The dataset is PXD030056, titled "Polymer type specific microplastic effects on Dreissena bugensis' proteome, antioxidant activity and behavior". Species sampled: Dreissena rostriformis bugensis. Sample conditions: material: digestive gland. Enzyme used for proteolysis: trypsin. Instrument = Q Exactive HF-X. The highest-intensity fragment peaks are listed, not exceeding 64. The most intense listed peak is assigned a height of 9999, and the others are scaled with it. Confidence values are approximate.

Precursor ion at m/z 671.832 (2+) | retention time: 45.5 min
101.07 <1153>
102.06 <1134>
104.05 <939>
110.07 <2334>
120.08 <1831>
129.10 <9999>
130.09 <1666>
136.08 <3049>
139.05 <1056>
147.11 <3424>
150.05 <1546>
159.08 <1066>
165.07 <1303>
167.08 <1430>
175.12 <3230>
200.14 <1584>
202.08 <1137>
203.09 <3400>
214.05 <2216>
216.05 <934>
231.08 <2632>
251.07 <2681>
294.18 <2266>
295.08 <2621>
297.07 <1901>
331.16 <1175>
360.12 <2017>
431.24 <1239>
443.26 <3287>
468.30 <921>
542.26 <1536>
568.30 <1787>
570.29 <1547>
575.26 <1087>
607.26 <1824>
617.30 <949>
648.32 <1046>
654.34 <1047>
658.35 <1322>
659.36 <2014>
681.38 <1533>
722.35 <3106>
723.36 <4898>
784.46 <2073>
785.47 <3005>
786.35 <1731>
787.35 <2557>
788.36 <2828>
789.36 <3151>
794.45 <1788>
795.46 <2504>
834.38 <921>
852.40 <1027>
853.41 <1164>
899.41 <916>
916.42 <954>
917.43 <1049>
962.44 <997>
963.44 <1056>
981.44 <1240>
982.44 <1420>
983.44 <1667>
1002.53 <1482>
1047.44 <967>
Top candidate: NSM[+15.9949]EALIHHFK
Probability correct: 99%
Modifications: oxidation on M3
Molecular formula: C59H91N17O17S
Share of listed intensity explained: 25%
Bond coverage: 7 of 10
Neutral mass: 1341.649 Da
Fragment matches:
101.07 <1153> unknown
102.06 <1134> E immonium
104.05 <939> M immonium
110.07 <2334> H immonium
120.08 <1831> F immonium
129.10 <9999> y1-H2O
130.09 <1666> y1-NH3
136.08 <3049> unknown
139.05 <1056> unknown
147.11 <3424> y1
150.05 <1546> unknown
159.08 <1066> unknown
165.07 <1303> unknown
167.08 <1430> unknown
175.12 <3230> unknown
200.14 <1584> unknown
202.08 <1137> b2
203.09 <3400> unknown
214.05 <2216> unknown
216.05 <934> unknown
231.08 <2632> unknown
251.07 <2681> unknown
294.18 <2266> y2
295.08 <2621> unknown
297.07 <1901> unknown
331.16 <1175> unknown
360.12 <2017> unknown
431.24 <1239> y3
443.26 <3287> unknown
468.30 <921> unknown
542.26 <1536> unknown
568.30 <1787> y4
570.29 <1547> unknown
575.26 <1087> unknown
607.26 <1824> unknown
617.30 <949> unknown
648.32 <1046> unknown
654.34 <1047> unknown
658.35 <1322> unknown
659.36 <2014> unknown
681.38 <1533> y5
722.35 <3106> unknown
723.36 <4898> unknown
784.46 <2073> unknown
785.47 <3005> unknown
786.35 <1731> unknown
787.35 <2557> unknown
788.36 <2828> unknown
789.36 <3151> unknown
794.45 <1788> y6
795.46 <2504> unknown
834.38 <921> unknown
852.40 <1027> unknown
853.41 <1164> unknown
899.41 <916> unknown
916.42 <954> unknown
917.43 <1049> unknown
962.44 <997> unknown
963.44 <1056> unknown
981.44 <1240> unknown
982.44 <1420> unknown
983.44 <1667> unknown
1002.53 <1482> unknown
1047.44 <967> unknown